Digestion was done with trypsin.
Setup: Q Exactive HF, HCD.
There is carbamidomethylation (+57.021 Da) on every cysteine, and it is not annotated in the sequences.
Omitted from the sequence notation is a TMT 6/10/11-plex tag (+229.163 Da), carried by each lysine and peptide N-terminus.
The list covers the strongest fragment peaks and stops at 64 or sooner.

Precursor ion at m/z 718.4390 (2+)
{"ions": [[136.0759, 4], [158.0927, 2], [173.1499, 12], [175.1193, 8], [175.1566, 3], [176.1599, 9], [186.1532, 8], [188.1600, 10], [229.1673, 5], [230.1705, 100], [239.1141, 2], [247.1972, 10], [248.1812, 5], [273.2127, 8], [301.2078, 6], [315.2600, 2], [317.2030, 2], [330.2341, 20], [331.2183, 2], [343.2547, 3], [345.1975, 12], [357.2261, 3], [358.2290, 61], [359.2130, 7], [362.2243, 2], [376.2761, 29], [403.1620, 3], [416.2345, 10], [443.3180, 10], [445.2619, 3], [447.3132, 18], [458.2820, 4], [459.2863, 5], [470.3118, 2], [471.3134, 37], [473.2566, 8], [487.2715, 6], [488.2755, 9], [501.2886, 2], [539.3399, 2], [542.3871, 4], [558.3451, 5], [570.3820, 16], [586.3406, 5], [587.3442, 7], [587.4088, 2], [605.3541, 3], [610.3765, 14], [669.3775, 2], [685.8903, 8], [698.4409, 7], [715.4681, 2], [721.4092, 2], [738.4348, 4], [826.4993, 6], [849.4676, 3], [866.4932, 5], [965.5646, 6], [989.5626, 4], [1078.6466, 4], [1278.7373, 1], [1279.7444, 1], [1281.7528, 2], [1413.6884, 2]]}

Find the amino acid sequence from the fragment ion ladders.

The precursor has m/z 718.4390 and charge 2+, which gives a neutral mass of 1434.863 Da.

The y series is read from the C-terminus and starts from water plus a proton (19.018):
y1 376.2761: +357.2583 = K(+229.16)
y2 447.3132: +71.0371 = A
y3 610.3765: +163.0633 = Y
y4 738.4348: +128.0583 = Q
y5 866.4932: +128.0584 = Q
y6 965.5646: +99.0714 = V
y7 1078.6466: +113.0820 = L/I
Last y ion to whole peptide (MH+): 357.22 = Q with the terminal +229.16

b ions, from the N-terminus, starting at a proton (1.007):
b1 358.2290: +357.2217 = Q with the terminal +229.16
b2 471.3134: +113.0844 = L/I
b3 570.3820: +99.0686 = V
b4 698.4409: +128.0589 = Q
b5 826.4993: +128.0584 = Q
b6 989.5626: +163.0633 = Y
MH+ - H2O - last b ion: 428.30 = a gap that may be A + K(+229.16) (this step gives no order)

The peptide in the match is QLVQQYAK, at 1434.860 Da by calculation. Note that the steps do not separate L from I.

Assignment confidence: 0.99
Fragment ions: 136.0759 [imm Y], 230.1705 [cleaved tag], 330.2341 [a1], 358.2290 [b1], 376.2761 [y1], 443.3180 [a2], 447.3132 [y2], 471.3134 [b2], 542.3871 [a3], 570.3820 [b3], 610.3765 [y3], 698.4409 [b4], 721.4092 [y4-NH3], 738.4348 [y4], 826.4993 [b5], 849.4676 [y5-NH3], 866.4932 [y5], 965.5646 [y6], 989.5626 [b6], 1078.6466 [y7]